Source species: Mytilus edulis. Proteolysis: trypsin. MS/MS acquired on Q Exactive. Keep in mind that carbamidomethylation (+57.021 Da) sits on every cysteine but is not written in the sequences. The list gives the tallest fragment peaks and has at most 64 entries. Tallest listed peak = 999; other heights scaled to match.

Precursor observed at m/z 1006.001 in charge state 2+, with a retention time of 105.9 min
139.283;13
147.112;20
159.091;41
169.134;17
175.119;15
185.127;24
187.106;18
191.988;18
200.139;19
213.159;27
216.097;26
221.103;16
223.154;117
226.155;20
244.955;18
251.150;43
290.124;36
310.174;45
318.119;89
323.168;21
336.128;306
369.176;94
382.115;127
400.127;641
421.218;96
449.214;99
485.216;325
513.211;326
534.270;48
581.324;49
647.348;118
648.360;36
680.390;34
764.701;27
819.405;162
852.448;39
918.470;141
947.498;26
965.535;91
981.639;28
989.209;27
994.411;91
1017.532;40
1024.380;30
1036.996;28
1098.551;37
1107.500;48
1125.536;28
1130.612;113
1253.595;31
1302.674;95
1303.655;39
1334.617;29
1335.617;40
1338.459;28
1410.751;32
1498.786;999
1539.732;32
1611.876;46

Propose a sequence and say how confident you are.
DM[Oxidation]HIPVGDLVVGDICQVK
Match probability: 99%

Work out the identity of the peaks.
147.112 [y1]; 534.270 [y4]; 647.348 [y5]; 819.405 [y7]; 918.470 [y8]; 1017.532 [y9]; 1130.612 [y10]; 1302.674 [y12]; 1498.786 [y14]; 1611.876 [y15]; 400.127 [b3]; 513.211 [b4]; 336.128 [b3-CH4SO]; 382.115 [b3-H2O]; 449.214 [b4-CH4SO]; 485.216 [a4]; 213.159 [int. LV]; 223.154 [int. HI-CO]; 251.150 [int. HI]; 369.176 [int. PVGD]; 581.324 [int. PVGDLV]